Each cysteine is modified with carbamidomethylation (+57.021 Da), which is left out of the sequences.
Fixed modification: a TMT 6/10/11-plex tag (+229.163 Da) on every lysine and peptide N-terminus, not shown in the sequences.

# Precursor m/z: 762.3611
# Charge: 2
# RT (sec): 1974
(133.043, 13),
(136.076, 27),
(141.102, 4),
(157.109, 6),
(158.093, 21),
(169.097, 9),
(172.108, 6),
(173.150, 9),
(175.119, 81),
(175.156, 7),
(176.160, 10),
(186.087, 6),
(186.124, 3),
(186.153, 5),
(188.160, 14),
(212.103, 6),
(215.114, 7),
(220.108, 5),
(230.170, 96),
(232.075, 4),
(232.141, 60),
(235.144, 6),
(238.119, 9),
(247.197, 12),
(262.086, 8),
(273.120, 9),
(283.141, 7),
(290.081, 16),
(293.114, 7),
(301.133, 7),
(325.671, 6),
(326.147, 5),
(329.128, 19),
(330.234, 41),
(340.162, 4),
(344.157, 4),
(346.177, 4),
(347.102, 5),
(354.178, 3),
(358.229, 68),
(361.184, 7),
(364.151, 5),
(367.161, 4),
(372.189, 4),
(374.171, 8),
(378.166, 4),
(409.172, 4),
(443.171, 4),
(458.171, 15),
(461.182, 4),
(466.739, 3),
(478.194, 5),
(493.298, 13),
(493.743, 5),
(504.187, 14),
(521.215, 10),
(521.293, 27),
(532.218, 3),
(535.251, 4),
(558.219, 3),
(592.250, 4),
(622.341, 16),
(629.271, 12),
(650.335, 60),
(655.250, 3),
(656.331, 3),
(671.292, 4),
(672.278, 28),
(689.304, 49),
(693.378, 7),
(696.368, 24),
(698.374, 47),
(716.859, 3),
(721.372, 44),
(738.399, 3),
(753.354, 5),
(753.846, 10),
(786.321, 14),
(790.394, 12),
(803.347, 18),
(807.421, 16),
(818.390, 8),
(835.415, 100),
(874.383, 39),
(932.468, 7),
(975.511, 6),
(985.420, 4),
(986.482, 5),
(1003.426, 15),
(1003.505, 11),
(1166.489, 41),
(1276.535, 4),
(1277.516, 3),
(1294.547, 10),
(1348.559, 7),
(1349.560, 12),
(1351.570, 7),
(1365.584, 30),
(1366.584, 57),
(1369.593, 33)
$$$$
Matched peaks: 175.12 = y1 +R; 232.14 = y2 +G; 361.18 = y3 +E; 521.22 = y4 +C; 592.25 = y5 +A; 689.30 = y6 +P; 803.35 = y7 +N; 874.38 = y8 +A; 1003.43 = y9 +E; 1166.49 = y10 +Y; 358.23 = b1 +Q; 521.29 = b2 +Y; 650.34 = b3 +E; 721.37 = b4 +A; 835.42 = b5 +N; 932.47 = b6 +P; 1003.51 = b7 +A; 157.11 = y1-H2O; 158.09 = y1-NH3; 215.11 = y2-NH3; 344.16 = y3-NH3; 504.19 = y4-NH3; 671.29 = y6-H2O; 672.28 = y6-NH3; 786.32 = y7-NH3; 985.42 = y9-H2O; 818.39 = b5-NH3; 986.48 = b7-NH3; 330.23 = a1; 493.30 = a2; 622.34 = a3; 693.38 = a4; 807.42 = a5; 975.51 = a7; 753.35 = prec-H2O²⁺; 753.85 = prec-NH3²⁺; 141.10 = internal-PA-CO; 169.10 = internal-PA; 186.09 = internal-AN; 212.10 = internal-NP; 232.08 = internal-AC; 262.09 = internal-CE-CO; 283.14 = internal-ANP; 290.08 = internal-CE; 293.11 = internal-YE; 329.13 = internal-PAC; 347.10 = internal-CEG; 354.18 = internal-ANPA; 364.15 = internal-YEA; 443.17 = internal-NPAC; 458.17 = internal-PACE; 478.19 = internal-YEAN; 133.04 = imm. C(cam); 136.08 = imm. Y; 230.17 = tag ion
Candidate: QYEANPACEGR, high, 99%
Mods: only the fixed ones
Intensity explained: 72%
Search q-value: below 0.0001
From protein: Ras-specific guanine nucleotide-releasing factor 2 (Rasgrf2, P70392)
Stretches of unproven order: none

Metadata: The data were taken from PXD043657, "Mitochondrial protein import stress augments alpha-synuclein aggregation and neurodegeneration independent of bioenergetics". Sample origin: Mus musculus. Sample conditions: material: spinal cord, Triton X-100 insoluble fraction; extract: 0.5% Triton X-100 insoluble fraction. Proteins were proteolysed with trypsin. The data come from Orbitrap Fusion Lumos.